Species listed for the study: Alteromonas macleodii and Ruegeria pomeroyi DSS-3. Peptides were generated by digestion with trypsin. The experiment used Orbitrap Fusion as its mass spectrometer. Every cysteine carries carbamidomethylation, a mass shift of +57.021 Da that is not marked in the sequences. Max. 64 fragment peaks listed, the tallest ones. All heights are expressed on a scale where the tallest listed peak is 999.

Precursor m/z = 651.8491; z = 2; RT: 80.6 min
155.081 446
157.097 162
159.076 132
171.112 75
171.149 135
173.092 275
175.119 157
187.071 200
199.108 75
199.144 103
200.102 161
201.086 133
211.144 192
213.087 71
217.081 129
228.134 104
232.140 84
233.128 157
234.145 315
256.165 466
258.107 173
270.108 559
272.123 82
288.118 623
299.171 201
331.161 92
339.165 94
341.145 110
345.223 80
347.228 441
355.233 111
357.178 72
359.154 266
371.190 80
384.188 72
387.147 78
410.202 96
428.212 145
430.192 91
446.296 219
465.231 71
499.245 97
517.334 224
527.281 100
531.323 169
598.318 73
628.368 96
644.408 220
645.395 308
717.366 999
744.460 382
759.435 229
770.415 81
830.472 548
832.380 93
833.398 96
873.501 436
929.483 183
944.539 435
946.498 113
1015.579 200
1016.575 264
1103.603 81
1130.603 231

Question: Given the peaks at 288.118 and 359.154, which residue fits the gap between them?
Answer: It works out to 71.036, which fits alanine (A) (residue mass 71.037).

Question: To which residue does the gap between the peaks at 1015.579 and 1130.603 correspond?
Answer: The match is aspartate (D): gap 115.024, residue mass 115.027.

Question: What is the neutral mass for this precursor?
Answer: Applying (m/z − 1.00728) × 2 yields 1301.684 Da.

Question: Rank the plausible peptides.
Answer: ATDAAEVQAVLSK 0.99

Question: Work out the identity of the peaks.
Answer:
155.08 → b(2)-H2O+
159.08 → int(DA-CO)
171.11 → int(AV)
173.09 → b(2)+
187.07 → int(DA)
200.10 → int(QA)
201.09 → int(AE)
217.08 → int(TD)
228.13 → int(VQ)
234.15 → y(2)+
258.11 → int(DAA)
270.11 → b(3)-H2O+
272.12 → int(AAE)
288.12 → b(3)+
299.17 → int(VQA)
331.16 → a(4)+
339.17 → int(EVQ-H2O)
341.15 → b(4)-H2O+
347.23 → y(3)+
357.18 → int(EVQ)
359.15 → b(4)+
371.19 → int(AAEV)
387.15 → int(DAAE)
428.21 → int(AEVQ)
430.19 → b(5)+
446.30 → y(4)+
517.33 → y(5)+
628.37 → y(6)-NH3+
645.40 → y(6)+
744.46 → y(7)+
873.50 → y(8)+
944.54 → y(9)+
1015.58 → y(10)+
1130.60 → y(11)+

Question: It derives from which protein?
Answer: WHEP-TRS domain-containing protein (SPO1866, Q5LSA2, Ruegeria pomeroyi), residues 265 to 277.